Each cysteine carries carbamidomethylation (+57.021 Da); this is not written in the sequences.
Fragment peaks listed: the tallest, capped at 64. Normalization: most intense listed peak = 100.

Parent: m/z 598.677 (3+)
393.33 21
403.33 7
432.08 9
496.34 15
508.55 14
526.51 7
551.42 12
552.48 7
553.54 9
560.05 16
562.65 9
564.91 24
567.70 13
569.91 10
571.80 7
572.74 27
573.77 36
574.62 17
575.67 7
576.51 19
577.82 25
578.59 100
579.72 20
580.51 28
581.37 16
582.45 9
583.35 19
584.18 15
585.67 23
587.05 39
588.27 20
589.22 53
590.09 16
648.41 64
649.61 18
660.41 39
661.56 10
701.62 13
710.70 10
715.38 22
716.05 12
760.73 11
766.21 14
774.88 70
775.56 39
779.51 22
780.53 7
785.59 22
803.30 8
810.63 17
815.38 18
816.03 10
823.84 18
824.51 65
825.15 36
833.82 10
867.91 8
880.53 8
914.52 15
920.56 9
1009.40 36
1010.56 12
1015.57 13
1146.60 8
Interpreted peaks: y6++ (393.33) | b9-H2O++ or a4 (496.34) | y8++ (508.55) | y4 (551.42) | y9++ or b10-H2O++ (564.91) | b10++ (573.77) | y5 (648.41) | y5 13C (649.61) | b12++ (715.38) | b7 (779.51) | b7 13C (780.53) | y6 (785.59) | b8 (880.53) | y7 (914.52) | b9 (1009.40) | b9 13C (1010.56) | y8 (1015.57) | b10 (1146.60)
Proposed peptides:
  R[Label:13C(6)]PTYAALTEHPWLVK[Label:13C(6)] (prob. 0.99)
Elemental formula: C72[13C]12H128N22O21
Intensity explained: 28%
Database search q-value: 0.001
Source protein: MAP kinase kinase PBS2 (PBS2, P08018)
Protein positions: 611-625
Protein's organism: Saccharomyces cerevisiae
Measured neutral mass: 1793.009 Da
Residues the ladder does not order: R1-L7, L13-K15

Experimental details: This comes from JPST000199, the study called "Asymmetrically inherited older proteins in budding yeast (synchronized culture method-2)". The sample was prepared from Saccharomyces cerevisiae. The study seeks yeast proteins whose older copies are preferentially retained by mother cells at division, which may contribute to replicative aging. Virgin G1 cells were grown through one synchronized cycle while newly synthesized proteins were labelled with stable-isotope amino acids; mother and daughter cells were then separated and their proteomes analysed in three datasets, each fractionated. Recorded for this sample: run type: fraction series; material: daughter cells; time: one synchronized cell cycle from virgin G1 cells; fraction: 21. Proteolysis was carried out with trypsin. What were the spectra measured on? LTQ Orbitrap. Expect fragment mass errors of up to 0.5 m/z.